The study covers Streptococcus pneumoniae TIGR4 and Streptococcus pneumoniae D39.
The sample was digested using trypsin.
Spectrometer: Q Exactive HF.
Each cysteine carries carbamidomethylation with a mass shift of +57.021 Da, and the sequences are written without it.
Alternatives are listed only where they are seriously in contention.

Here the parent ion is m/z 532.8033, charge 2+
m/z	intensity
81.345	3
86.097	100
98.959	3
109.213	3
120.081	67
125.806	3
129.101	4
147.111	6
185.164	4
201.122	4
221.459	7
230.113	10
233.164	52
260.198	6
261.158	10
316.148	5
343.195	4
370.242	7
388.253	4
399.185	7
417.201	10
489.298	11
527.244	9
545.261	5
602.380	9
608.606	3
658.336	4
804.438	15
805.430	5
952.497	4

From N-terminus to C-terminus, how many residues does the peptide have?
Peptide length = 9 residues.

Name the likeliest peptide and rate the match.
IFSDLTQIK, 99%

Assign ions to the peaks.
86.097: Imm-L/I | 120.081: Imm-F | 129.101: y1-18 | 147.111: y1 | 230.113: int TQ | 233.164: a2 | 260.198: y2 | 261.158: b2 | 316.148: int SDL | 343.195: int LTQ | 370.242: y3-18 | 388.253: y3 | 489.298: y4 | 602.380: y5 | 804.438: y7